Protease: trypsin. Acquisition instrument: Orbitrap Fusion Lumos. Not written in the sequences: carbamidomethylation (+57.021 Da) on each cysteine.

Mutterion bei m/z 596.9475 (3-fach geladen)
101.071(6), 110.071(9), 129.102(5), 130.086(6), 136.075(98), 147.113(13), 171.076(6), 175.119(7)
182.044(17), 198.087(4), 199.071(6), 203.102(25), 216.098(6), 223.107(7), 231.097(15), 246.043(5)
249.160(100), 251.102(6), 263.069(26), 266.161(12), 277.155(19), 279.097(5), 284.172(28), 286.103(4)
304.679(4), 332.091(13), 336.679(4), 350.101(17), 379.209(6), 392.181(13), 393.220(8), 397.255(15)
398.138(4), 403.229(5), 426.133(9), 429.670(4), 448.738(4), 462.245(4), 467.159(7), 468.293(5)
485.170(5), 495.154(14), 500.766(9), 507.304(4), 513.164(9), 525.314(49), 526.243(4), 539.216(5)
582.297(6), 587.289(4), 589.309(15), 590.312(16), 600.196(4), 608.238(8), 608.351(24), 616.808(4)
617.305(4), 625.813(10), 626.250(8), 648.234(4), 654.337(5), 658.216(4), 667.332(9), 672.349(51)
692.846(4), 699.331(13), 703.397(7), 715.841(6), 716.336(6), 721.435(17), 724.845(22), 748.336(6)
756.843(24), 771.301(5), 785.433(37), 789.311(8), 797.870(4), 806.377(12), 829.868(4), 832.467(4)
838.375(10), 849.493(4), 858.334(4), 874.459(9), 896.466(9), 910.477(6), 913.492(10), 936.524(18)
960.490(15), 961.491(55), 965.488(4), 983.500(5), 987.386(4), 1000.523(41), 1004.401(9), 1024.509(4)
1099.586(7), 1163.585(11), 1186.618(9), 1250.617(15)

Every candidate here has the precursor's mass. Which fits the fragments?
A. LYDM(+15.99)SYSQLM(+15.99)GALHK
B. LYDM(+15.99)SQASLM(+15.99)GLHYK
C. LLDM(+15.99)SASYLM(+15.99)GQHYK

It is A, LYDM(+15.99)SYSQLM(+15.99)GALHK.

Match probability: 0.99
What each peak is:
| m/z | ion |
|---|---|
| 147.113 | y1 |
| 284.172 | y2 |
| 397.255 | y3 |
| 468.293 | y4 |
| 525.314 | y5 |
| 672.349 | y6 |
| 336.679 | y6²⁺ |
| 785.433 | y7 |
| 393.220 | y7²⁺ |
| 913.492 | y8 |
| 1000.523 | y9 |
| 500.766 | y9²⁺ |
| 1163.585 | y10 |
| 582.297 | y10²⁺ |
| 1250.617 | y11 |
| 625.813 | y11²⁺ |
| 699.331 | y12²⁺ |
| 756.843 | y13²⁺ |
| 838.375 | y14²⁺ |
| 277.155 | b2 |
| 392.181 | b3 |
| 539.216 | b4 |
| 626.250 | b5 |
| 789.311 | b6 |
| 1004.401 | b8 |
| 129.102 | y1-H2O |
| 130.086 | y1-NH3 |
| 266.161 | y2-H2O |
| 608.351 | y6-CH4SO |
| 304.679 | y6-CH4SO²⁺ |
| 721.435 | y7-CH4SO |
| 849.493 | y8-CH4SO |
| 896.466 | y8-NH3 |
| 448.738 | y8-NH3²⁺ |
| 936.524 | y9-CH4SO |
| 983.500 | y9-NH3 |
| 1099.586 | y10-CH4SO |
| 1186.618 | y11-CH4SO |
| 616.808 | y11-H2O²⁺ |
| 617.305 | y11-NH3²⁺ |
| 667.332 | y12-CH4SO²⁺ |
| 724.845 | y13-CH4SO²⁺ |
| 748.336 | y13-NH3²⁺ |
| 806.377 | y14-CH4SO²⁺ |
| 829.868 | y14-NH3²⁺ |
| 608.238 | b5-H2O |
| 771.301 | b6-H2O |
| 858.334 | b7-H2O |
| 249.160 | a2 |
| 198.087 | int(SQ-H2O) |
| 216.098 | int(SQ) |
| 223.107 | int(SY-CO) |
| 251.102 | int(SY) |
| 263.069 | int(DM(+15.99)) |
| 279.097 | int(YD) |
| 332.091 | int(DM(+15.99)S-H2O) |
| 350.101 | int(DM(+15.99)S) |
| 379.209 | int(GALH) |
| 398.138 | int(M(+15.99)SY) |
| 426.133 | int(YDM(+15.99)) |
| 485.170 | int(M(+15.99)SYS) |
| 513.164 | int(YDM(+15.99)S) |
| 101.071 | immonium Q |
| 110.071 | immonium H |
| 136.075 | immonium Y |